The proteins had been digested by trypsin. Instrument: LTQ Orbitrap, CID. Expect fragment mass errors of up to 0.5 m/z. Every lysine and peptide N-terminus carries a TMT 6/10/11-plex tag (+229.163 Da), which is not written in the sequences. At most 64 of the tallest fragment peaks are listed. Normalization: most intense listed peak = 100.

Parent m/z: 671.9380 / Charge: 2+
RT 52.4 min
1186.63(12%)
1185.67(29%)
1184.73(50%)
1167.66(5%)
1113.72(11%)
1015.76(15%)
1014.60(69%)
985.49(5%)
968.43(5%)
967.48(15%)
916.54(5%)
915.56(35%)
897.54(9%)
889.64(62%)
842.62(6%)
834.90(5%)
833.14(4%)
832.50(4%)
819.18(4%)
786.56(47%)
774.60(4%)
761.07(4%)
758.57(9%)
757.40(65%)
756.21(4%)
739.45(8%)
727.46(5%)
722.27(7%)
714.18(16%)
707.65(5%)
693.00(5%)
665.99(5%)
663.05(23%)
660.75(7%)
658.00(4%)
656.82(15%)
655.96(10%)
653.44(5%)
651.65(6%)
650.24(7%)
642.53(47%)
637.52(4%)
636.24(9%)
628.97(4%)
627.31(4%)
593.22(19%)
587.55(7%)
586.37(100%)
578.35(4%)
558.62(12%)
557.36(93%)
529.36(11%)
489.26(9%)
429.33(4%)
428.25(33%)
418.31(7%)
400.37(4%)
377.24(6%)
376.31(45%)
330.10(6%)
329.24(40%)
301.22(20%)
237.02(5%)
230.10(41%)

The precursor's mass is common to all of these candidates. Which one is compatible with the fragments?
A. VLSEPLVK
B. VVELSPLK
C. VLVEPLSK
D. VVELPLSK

B - VVELSPLK.

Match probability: 98%
Assignments: 586.37 y(3), 557.36 b(3), 1014.60 y(7), 757.40 b(5), 786.56 y(5), 376.31 y(1), 329.24 b(1), 915.56 y(6), 428.25 b(2), 663.05 prec-H2O++, 301.22 a(1), 1015.76 y(7) iso1, 967.48 b(7), 529.36 a(3), 758.57 b(5) iso1, 897.54 y(6)-H2O, 489.26 y(2), 739.45 b(5)-H2O, 587.55 y(3) iso1, 377.24 y(1) iso1, 916.54 y(6) iso1, 968.43 b(7) iso1, 400.37 a(2), 429.33 b(2) iso1